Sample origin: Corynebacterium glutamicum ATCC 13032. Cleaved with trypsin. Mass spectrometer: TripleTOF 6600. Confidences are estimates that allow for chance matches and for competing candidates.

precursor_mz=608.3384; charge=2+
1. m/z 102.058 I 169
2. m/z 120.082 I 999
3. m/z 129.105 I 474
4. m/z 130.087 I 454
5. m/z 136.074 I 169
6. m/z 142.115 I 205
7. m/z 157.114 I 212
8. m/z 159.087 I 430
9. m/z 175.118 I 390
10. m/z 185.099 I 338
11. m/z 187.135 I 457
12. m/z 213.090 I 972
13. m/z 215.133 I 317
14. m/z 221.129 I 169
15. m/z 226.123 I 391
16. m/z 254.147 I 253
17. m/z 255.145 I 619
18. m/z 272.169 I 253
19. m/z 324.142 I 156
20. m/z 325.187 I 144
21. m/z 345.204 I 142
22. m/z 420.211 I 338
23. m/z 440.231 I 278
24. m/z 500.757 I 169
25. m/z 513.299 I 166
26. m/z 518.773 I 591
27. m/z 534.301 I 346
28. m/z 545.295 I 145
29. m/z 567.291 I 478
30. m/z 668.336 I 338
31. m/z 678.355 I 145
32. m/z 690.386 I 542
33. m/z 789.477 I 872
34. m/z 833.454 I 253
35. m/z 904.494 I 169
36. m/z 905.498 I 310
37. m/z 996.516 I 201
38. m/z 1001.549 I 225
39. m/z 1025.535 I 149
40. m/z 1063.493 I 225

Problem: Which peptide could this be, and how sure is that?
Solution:
  ITPDVGVYVPR (confidence 99%)

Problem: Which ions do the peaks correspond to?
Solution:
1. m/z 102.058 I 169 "?"
2. m/z 120.082 I 999 "?"
3. m/z 129.105 I 474 "?"
4. m/z 130.087 I 454 "?"
5. m/z 136.074 I 169 "imm Y"
6. m/z 142.115 I 205 "?"
7. m/z 157.114 I 212 "?"
8. m/z 159.087 I 430 "?"
9. m/z 175.118 I 390 "y1+"
10. m/z 185.099 I 338 "?"
11. m/z 187.135 I 457 "?"
12. m/z 213.090 I 972 "?"
13. m/z 215.133 I 317 "?"
14. m/z 221.129 I 169 "?"
15. m/z 226.123 I 391 "?"
16. m/z 254.147 I 253 "?"
17. m/z 255.145 I 619 "y2-NH3+"
18. m/z 272.169 I 253 "y2+"
19. m/z 324.142 I 156 "?"
20. m/z 325.187 I 144 "?"
21. m/z 345.204 I 142 "?"
22. m/z 420.211 I 338 "?"
23. m/z 440.231 I 278 "?"
24. m/z 500.757 I 169 "?"
25. m/z 513.299 I 166 "?"
26. m/z 518.773 I 591 "?"
27. m/z 534.301 I 346 "y4+"
28. m/z 545.295 I 145 "?"
29. m/z 567.291 I 478 "?"
30. m/z 668.336 I 338 "?"
31. m/z 678.355 I 145 "?"
32. m/z 690.386 I 542 "y6+"
33. m/z 789.477 I 872 "y7+"
34. m/z 833.454 I 253 "?"
35. m/z 904.494 I 169 "y8+"
36. m/z 905.498 I 310 "?"
37. m/z 996.516 I 201 "?"
38. m/z 1001.549 I 225 "y9+"
39. m/z 1025.535 I 149 "?"
40. m/z 1063.493 I 225 "?"